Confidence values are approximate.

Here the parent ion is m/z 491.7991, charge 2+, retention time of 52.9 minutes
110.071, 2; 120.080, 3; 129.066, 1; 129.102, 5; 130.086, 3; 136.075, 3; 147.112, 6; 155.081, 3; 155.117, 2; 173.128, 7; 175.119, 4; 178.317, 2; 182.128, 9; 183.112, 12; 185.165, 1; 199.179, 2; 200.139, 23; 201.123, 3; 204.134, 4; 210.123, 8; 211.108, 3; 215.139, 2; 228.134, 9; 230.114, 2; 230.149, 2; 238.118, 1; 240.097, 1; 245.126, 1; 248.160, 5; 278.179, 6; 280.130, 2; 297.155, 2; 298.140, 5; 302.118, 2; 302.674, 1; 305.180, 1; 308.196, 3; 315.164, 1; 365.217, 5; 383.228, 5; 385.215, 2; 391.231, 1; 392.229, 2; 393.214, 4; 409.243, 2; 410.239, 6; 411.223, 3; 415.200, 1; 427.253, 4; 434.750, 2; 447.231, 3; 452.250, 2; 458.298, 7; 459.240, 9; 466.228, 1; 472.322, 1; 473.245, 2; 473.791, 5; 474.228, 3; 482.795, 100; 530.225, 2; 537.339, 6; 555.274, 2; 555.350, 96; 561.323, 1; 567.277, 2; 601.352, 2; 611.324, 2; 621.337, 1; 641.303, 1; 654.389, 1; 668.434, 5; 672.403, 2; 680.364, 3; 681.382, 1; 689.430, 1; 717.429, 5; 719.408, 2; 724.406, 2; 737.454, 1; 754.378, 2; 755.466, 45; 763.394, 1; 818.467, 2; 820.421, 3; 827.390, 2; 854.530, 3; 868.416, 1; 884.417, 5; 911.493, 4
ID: QVSLPPLTK
Confidence in the match: 99%
Modifications: none
Precursor mass error: -2.3 ppm
Share of listed intensity explained: 72%
Measured neutral mass: 981.584 Da
Specificity: one end was not made by the enzyme
Residues whose order the peaks leave open: P6-L7
What each peak is:
y1	147.112
y2	248.160
y4	458.298
y5	555.350
y5^2	278.179
y6	668.434
y7	755.466
y8	854.530
b2	228.134
b3	315.164
y1-18	129.102
y1-17	130.086
y2-18	230.149
y5-18	537.339
y7-18	737.454
b2-18	210.123
b2-17	211.108
b3-18	297.155
b3-17	298.140
b4-18	410.239
b4-17	411.223
b7-18	717.429
a2	200.139
p-18^2	482.795
int. SL-28	173.128
int. SL-18	183.112
int. SL	201.123
int. LT	215.139
int. LPP	308.196
int. PPLT	409.243

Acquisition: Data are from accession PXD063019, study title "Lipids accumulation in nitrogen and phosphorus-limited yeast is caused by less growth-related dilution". Species listed for the study: Yarrowia lipolytica and Rhodotorula toruloides. Sample details: strain: IFO0880; material: cells; method: label-free data-dependent acquisition, Orbitrap Fusion Lumos. Digested with trypsin. Peptide fragmentation: HCD.